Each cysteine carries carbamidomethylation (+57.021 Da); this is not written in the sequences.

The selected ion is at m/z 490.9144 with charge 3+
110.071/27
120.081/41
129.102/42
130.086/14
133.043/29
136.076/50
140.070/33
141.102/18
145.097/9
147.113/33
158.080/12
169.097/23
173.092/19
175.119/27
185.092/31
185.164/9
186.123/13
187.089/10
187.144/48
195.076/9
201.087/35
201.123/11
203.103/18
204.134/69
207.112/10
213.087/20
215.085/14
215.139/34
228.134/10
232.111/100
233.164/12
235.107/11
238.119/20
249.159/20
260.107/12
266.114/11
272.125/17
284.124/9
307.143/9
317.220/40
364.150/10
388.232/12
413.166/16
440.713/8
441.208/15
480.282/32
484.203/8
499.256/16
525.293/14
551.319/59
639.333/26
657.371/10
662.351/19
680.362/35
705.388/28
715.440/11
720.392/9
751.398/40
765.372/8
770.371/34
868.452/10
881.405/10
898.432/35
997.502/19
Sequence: CVTLVQMNHAAAR
Estimated confidence: 99%
Other possibilities: nothing close
Mods: only the fixed ones
Calculated mass: 1469.7231 Da
Error: -1.2 ppm
Explained intensity: 26%
Bond coverage: 8 of 12
Protein: Condensin-2 complex subunit G2 (NCAPG2, Q86XI2)
Taxon: Homo sapiens
Measured neutral mass: 1469.721 Da
Residues whose order the peaks leave open: C1-V2, T3-L4
Fragment ions: 232.111 -> a2; 898.432 -> y8; 770.371 -> y7; 133.043 -> a1; 110.071 -> Imm-H; 175.119 -> y1; 639.333 -> y6; 997.502 -> y9; 499.256 -> y9 2+; 441.208 -> y8-NH3 2+; 525.293 -> y5; 260.107 -> b2; 388.232 -> y4; 881.405 -> y8-NH3
Likely also present: ETAEAYLGK (2+), giving 147.113 -> y1; 204.134 -> y2; 317.220 -> y3; 480.282 -> y4; 551.319 -> y5; 680.362 -> y6; 751.398 -> y7

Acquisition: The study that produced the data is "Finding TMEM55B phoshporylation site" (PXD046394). Organism(s): Homo sapiens. Sample details: strain: U2OS; material: cells; genotype: TMEM55B wild type-GFP expression (adenovirus); extract: GFP pull-down, gel band, chymotrypsin digest. The spectra come from Orbitrap Fusion Lumos, and fragmentation was by HCD.